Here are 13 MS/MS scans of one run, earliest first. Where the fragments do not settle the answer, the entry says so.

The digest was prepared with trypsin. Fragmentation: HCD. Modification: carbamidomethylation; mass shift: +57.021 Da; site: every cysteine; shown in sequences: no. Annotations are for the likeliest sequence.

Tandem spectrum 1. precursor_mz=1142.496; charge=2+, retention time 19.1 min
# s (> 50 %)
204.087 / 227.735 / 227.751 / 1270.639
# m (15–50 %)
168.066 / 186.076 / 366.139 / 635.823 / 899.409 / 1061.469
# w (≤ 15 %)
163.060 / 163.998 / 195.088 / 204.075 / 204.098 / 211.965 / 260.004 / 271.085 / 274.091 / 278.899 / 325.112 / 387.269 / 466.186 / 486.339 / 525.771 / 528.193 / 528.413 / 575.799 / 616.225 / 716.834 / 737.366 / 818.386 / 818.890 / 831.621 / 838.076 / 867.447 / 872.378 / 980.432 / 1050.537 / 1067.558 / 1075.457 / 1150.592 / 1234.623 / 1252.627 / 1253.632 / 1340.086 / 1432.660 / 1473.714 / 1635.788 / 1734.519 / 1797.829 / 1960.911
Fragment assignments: 387.269 = y3, 486.339 = y4, 195.088 = b2, 168.066 = oxonium HexNAc-2H2O, 186.076 = oxonium HexNAc-H2O, 204.087 = oxonium HexNAc, 366.139 = oxonium HexHexNAc, 528.193 = oxonium Hex2HexNAc, 635.823 = Y1^2, 737.366 = Y2^2, 818.386 = Y3^2, 899.409 = Y4^2, 980.432 = Y5^2, 1067.558 = Y0, 1270.639 = Y1, 1473.714 = Y2, 1635.788 = Y3, 1797.829 = Y4, 818.890 = Y3^2 13C
Interpretation: HGN(HexNAc2Hex5)ASDVVLR [0.90]

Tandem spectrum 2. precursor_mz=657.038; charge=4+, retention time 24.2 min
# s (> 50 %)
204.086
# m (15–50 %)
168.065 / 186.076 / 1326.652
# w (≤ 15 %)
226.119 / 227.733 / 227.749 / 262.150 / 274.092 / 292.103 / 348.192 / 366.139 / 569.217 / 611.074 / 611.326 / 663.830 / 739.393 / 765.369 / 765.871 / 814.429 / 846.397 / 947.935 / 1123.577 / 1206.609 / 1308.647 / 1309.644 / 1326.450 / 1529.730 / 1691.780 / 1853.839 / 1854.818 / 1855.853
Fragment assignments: 262.150 = y2, 348.192 = b3, 168.065 = oxonium HexNAc-2H2O, 186.076 = oxonium HexNAc-H2O, 204.086 = oxonium HexNAc, 366.139 = oxonium HexHexNAc, 663.830 = Y1^2, 765.369 = Y2^2, 846.397 = Y3^2, 1123.577 = Y0, 1326.652 = Y1, 1529.730 = Y2, 1691.780 = Y3, 1853.839 = Y4, 765.871 = Y2^2 13C
Interpretation: LAYATINDSR, glycosylated (about 1502 Da of glycan, composition uncertain) [0.90]

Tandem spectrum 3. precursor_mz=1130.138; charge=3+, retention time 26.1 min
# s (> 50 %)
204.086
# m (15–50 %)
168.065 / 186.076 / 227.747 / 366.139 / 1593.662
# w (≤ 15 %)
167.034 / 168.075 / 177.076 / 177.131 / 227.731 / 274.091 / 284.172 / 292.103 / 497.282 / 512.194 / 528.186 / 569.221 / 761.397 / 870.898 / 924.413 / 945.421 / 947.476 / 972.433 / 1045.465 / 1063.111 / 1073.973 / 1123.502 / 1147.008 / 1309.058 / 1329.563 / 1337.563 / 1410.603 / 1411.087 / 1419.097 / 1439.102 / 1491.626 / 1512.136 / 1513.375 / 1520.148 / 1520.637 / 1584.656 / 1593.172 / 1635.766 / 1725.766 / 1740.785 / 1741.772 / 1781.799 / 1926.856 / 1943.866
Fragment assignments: 284.172 = y2, 497.282 = y4, 761.397 = y6, 168.065 = oxonium HexNAc-2H2O, 186.076 = oxonium HexNAc-H2O, 204.086 = oxonium HexNAc, 366.139 = oxonium HexHexNAc, 512.194 = oxonium HexHexNAcFuc, 528.186 = oxonium Hex2HexNAc, 870.898 = Y0^2, 972.433 = Y1^2, 1045.465 = Y1+Fuc^2, 1073.973 = Y2^2, 1147.008 = Y2+Fuc^2, 1740.785 = Y0, 1943.866 = Y1
Interpretation: LPCTFNSCYTVNHK plus an N-glycan near 1648 Da; its composition is open [0.90]

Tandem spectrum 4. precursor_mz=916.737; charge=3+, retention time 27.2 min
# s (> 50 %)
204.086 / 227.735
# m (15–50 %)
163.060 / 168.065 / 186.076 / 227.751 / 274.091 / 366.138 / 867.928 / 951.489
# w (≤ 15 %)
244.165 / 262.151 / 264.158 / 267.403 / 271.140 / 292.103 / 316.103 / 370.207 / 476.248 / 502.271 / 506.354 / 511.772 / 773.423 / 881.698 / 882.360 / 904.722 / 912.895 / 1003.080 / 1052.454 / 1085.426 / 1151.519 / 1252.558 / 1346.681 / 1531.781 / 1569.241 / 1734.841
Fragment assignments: 262.151 = y2, 271.140 = b3, 370.207 = b4, 168.065 = oxonium HexNAc-2H2O, 186.076 = oxonium HexNAc-H2O, 204.086 = oxonium HexNAc, 366.138 = oxonium HexHexNAc, 867.928 = Y1^2, 1531.781 = Y0, 1734.841 = Y1
Interpretation: GVNVITVNATDADSR carrying about 1216 Da of N-glycan of unsettled composition [0.90]

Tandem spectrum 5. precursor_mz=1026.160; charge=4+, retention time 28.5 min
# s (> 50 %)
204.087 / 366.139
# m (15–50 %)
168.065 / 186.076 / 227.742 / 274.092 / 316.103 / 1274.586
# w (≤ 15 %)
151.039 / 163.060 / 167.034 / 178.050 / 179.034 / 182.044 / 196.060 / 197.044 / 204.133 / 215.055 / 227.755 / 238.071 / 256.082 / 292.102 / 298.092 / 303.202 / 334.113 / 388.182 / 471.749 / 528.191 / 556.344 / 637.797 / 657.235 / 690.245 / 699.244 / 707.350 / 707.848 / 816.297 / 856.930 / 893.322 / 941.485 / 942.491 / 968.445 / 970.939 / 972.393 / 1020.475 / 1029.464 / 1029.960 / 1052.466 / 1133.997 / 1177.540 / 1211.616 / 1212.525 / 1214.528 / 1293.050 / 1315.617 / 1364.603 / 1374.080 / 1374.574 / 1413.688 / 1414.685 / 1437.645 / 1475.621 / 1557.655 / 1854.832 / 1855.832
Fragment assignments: 204.133 = y2, 303.202 = y3, 1177.540 = y11, 1274.586 = y12, 637.797 = y12^2, 1437.645 = y13, 168.065 = oxonium HexNAc-2H2O, 186.076 = oxonium HexNAc-H2O, 204.087 = oxonium HexNAc, 274.092 = oxonium NeuAc-H2O, 292.102 = oxonium NeuAc, 366.139 = oxonium HexHexNAc, 528.191 = oxonium Hex2HexNAc, 657.235 = oxonium HexHexNAcNeuAc, 1029.464 = Y1^2, 1293.050 = Y4^2, 1374.080 = Y5^2, 1854.832 = Y0, 1029.960 = Y1^2 13C, 1374.574 = Y5^2 13C, 1855.832 = Y0 13C
Interpretation: NTTTYPPMCSQDGVVGK carrying about 2247 Da of N-glycan of unsettled composition [0.90]

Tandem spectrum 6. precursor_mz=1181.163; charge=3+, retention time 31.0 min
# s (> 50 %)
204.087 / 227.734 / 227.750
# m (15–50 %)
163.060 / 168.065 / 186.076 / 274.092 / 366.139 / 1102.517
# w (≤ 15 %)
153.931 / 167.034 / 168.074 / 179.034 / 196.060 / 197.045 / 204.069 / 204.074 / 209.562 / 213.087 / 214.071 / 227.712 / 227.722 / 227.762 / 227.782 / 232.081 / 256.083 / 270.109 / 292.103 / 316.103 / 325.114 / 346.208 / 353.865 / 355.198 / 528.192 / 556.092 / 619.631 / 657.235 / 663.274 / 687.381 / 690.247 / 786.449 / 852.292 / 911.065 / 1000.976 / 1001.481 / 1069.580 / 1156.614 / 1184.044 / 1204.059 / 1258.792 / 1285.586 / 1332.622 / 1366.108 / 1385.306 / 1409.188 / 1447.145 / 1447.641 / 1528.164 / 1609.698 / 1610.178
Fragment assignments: 346.208 = y3, 687.381 = y6, 786.449 = y7, 1069.580 = y9, 1156.614 = y10, 270.109 = b3, 168.065 = oxonium HexNAc-2H2O, 186.076 = oxonium HexNAc-H2O, 204.087 = oxonium HexNAc, 366.139 = oxonium HexHexNAc, 528.192 = oxonium Hex2HexNAc, 1000.976 = Y0^2, 1102.517 = Y1^2, 1204.059 = Y2^2, 1366.108 = Y4^2, 1447.145 = Y5^2, 213.087 = internal-PD, 1001.481 = Y0^2 13C, 1447.641 = Y5^2 13C
Interpretation: GPDLSNCTSPWVNQVAQK with an N-glycan of about 1541 Da, composition not settled [0.90]

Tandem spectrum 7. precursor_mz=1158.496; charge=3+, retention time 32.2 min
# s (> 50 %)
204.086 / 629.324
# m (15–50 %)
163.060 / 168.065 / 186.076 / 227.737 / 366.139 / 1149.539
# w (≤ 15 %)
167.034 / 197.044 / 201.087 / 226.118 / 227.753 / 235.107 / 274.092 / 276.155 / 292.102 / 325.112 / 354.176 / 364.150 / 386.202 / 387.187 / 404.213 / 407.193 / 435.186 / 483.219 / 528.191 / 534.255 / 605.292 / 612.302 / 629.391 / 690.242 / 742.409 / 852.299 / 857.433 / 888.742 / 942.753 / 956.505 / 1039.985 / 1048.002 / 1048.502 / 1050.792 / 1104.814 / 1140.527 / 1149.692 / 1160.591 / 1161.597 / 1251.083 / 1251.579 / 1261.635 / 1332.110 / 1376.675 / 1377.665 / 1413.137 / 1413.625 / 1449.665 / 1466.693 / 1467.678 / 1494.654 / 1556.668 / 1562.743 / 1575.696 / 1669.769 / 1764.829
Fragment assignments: 276.155 = y2, 404.213 = y3, 629.324 = y5, 742.409 = y6, 857.433 = y7, 956.505 = y8, 1160.591 = y10, 1261.635 = y11, 1376.675 = y12, 201.087 = b2, 364.150 = b3, 435.186 = b4, 534.255 = b5, 605.292 = b6, 386.202 = y3-H2O, 387.187 = y3-NH3, 612.302 = y5-NH3, 407.193 = a4, 168.065 = oxonium HexNAc-2H2O, 186.076 = oxonium HexNAc-H2O, 204.086 = oxonium HexNAc, 366.139 = oxonium HexHexNAc, 528.191 = oxonium Hex2HexNAc, 1048.002 = Y0^2, 1149.539 = Y1^2, 1251.083 = Y2^2, 1332.110 = Y3^2, 1413.137 = Y4^2, 226.118 = internal-PQ, 235.107 = internal-YA, 354.176 = internal-PQQ, 483.219 = internal-PQQE, 1048.502 = Y0^2 13C, 1161.597 = y10 13C, 1251.579 = Y2^2 13C
Interpretation: AEYAVANDTGFVDIPQQEK with an N-glycan of about 1378 Da, composition not settled [0.90]

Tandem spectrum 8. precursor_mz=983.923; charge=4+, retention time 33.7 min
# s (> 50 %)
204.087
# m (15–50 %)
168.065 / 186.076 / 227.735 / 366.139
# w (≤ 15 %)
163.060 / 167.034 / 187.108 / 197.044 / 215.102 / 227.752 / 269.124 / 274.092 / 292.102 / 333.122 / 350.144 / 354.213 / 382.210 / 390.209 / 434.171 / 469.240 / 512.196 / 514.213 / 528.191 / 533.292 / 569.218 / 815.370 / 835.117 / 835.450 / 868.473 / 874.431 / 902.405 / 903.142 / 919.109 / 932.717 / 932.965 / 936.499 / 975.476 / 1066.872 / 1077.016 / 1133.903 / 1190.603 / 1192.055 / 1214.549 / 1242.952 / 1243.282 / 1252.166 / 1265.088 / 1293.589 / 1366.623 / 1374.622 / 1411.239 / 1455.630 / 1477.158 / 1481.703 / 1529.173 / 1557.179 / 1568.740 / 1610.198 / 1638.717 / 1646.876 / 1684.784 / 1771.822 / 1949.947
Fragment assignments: 390.209 = y3, 333.122 = b3, 434.171 = b4, 815.370 = b8, 902.405 = b9, 168.065 = oxonium HexNAc-2H2O, 186.076 = oxonium HexNAc-H2O, 204.087 = oxonium HexNAc, 366.139 = oxonium HexHexNAc, 512.196 = oxonium HexHexNAcFuc, 528.191 = oxonium Hex2HexNAc, 1192.055 = Y1^2, 1265.088 = Y1+Fuc^2, 1293.589 = Y2^2, 1366.623 = Y2+Fuc^2, 1374.622 = Y3^2, 269.124 = internal-PGN, 382.210 = internal-PGNL, 469.240 = internal-PGNLS
Interpretation: NSMTPGNLSPGIYLCNATNR carrying about 1753 Da of N-glycan of unsettled composition [0.90]

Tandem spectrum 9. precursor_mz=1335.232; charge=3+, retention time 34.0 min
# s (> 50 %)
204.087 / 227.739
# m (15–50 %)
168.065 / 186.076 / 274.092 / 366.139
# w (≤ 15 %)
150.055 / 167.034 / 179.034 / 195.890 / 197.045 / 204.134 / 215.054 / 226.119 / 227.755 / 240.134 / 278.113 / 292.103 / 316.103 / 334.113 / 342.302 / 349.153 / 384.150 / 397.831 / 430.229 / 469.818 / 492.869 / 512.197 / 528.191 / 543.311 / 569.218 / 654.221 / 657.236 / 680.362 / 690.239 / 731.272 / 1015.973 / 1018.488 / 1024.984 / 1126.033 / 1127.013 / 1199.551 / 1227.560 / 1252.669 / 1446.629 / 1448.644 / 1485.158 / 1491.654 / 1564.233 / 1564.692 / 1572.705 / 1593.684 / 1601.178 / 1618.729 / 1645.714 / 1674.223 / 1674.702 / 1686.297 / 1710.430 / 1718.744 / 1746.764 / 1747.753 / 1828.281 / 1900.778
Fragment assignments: none made
Interpretation: unassigned

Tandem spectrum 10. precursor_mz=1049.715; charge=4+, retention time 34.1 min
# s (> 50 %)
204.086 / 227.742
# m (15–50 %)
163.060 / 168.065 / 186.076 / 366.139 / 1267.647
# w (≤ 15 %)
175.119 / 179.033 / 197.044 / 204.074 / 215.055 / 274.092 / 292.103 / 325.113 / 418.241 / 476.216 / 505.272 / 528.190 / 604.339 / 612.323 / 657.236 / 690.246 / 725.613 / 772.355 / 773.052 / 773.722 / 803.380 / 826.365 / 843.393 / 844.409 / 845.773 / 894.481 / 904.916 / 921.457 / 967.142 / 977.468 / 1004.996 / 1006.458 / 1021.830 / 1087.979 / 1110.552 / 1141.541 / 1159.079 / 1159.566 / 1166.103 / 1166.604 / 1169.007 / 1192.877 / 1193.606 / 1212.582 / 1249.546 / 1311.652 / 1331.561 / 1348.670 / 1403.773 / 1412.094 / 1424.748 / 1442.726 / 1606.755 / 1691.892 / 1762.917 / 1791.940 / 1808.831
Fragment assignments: 175.119 = y1, 418.241 = y4, 505.272 = y5, 604.339 = y6, 772.355 = b8, 843.393 = b9, 1110.552 = b12, 826.365 = b9-NH3, 168.065 = oxonium HexNAc-2H2O, 186.076 = oxonium HexNAc-H2O, 204.086 = oxonium HexNAc, 366.139 = oxonium HexHexNAc, 528.190 = oxonium Hex2HexNAc, 725.613 = Y3^4, 967.142 = Y3^3, 1166.103 = Y0^2, 1267.647 = Y1^2, 1166.604 = Y0^2 13C
Interpretation: VTNSNANAAGPLIVAGYNVSGSVR, glycosylated (about 1865 Da of glycan, composition uncertain) [0.90]

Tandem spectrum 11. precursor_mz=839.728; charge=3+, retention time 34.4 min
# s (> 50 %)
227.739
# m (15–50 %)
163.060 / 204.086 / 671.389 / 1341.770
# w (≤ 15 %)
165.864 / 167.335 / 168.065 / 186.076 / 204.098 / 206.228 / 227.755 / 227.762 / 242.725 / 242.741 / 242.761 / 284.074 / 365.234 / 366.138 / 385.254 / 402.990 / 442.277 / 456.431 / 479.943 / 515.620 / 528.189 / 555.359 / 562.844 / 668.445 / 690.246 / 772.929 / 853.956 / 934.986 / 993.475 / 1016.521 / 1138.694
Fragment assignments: 385.254 = y3, 442.277 = y4, 555.359 = y5, 668.445 = y6, 168.065 = oxonium HexNAc-2H2O, 186.076 = oxonium HexNAc-H2O, 204.086 = oxonium HexNAc, 366.138 = oxonium HexHexNAc, 515.620 = Y2^3, 528.189 = oxonium Hex2HexNAc, 671.389 = Y1^2, 772.929 = Y2^2, 853.956 = Y3^2, 934.986 = Y4^2, 1138.694 = Y0, 1341.770 = Y1
Interpretation: AN(HexNAc2Hex6)ATLLLGPLR [0.90]

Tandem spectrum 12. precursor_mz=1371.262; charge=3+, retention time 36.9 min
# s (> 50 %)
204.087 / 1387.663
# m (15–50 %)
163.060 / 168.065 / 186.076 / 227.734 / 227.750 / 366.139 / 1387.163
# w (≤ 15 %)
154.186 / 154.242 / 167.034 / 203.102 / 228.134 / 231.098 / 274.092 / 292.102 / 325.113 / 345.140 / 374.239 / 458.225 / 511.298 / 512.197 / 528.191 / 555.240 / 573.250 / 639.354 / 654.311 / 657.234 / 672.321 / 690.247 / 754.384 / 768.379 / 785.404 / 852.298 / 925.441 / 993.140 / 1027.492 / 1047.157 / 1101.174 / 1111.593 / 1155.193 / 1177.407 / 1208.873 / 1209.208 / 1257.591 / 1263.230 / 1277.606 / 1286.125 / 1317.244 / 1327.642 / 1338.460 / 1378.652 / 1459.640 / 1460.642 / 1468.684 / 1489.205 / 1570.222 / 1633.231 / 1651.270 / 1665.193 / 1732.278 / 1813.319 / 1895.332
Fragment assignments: none made
Interpretation: unknown

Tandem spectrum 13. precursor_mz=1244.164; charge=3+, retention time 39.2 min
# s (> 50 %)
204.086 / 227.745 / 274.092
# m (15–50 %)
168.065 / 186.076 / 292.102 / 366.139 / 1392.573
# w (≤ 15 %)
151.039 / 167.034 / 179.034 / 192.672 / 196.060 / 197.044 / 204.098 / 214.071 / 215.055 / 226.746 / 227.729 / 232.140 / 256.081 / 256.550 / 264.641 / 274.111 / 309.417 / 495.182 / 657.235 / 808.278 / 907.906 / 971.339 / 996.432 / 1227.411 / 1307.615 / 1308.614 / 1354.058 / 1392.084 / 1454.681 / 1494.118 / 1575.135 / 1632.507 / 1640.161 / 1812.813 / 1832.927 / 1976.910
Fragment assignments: none made
Interpretation: unassigned